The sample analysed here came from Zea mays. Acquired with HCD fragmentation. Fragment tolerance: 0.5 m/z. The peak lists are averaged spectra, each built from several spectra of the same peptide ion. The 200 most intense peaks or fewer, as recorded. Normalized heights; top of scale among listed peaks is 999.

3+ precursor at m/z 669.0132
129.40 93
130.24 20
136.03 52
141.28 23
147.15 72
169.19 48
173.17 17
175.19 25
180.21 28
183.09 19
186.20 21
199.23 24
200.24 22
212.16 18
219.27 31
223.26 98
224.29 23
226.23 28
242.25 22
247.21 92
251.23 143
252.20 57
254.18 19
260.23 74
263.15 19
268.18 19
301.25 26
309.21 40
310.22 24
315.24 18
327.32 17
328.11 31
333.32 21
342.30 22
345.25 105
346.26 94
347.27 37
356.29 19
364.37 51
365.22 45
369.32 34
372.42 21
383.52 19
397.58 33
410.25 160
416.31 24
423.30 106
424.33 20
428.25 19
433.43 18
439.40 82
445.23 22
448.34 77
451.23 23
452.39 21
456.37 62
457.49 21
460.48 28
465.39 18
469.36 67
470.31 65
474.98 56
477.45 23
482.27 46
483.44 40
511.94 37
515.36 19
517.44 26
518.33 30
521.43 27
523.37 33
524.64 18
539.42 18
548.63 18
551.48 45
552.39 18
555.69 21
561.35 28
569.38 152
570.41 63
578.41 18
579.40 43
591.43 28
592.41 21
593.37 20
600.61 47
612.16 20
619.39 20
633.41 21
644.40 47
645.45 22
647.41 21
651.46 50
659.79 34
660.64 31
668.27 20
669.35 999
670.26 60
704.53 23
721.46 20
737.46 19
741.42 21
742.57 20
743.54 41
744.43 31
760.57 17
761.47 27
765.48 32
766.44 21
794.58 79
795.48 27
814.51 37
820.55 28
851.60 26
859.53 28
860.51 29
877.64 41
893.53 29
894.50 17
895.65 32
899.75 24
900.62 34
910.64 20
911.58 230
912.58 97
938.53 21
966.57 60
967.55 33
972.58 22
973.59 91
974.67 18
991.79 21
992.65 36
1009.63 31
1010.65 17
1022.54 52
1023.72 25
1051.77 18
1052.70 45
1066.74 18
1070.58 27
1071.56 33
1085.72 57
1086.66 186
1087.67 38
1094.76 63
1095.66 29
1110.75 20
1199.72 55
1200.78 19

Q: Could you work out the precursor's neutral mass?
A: 2004.018 Da, calculated as (m/z − 1.00728) × 3.

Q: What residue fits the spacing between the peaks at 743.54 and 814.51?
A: That is a gap of 70.97, so it matches alanine (A) (residue mass 71.04).

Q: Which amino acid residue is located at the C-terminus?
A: Lysine, i.e. K.

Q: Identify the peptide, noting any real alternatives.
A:
1. RPDISPQTAQPAVSSHWK, probability 0.99

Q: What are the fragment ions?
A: 147.15 [y1] | 226.23 [a2] | 254.18 [b2] | 315.24 [y2-H2O] | 333.32 [y2] | 369.32 [b3] | 448.34 [b8 2+] | 465.39 [b4-NH3] | 470.31 [y3] | 482.27 [b4] | 569.38 [b5] | 570.41 [b5 iso1] | 644.40 [y5] | 645.45 [y5 iso1] | 743.54 [y6] | 794.58 [b7] | 795.48 [b7 iso1] | 814.51 [y7] | 893.53 [y8-H2O] | 894.50 [y8-H2O iso1] | 911.58 [y8] | 912.58 [y8 iso1] | 966.57 [b9] | 967.55 [b9 iso1]

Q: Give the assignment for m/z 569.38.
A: The peak at m/z 569.38 is b5: the first 5 residues (RPDIS), charge 1+.

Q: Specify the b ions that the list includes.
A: b2, b3, b4, b5, b7, b8 and b9.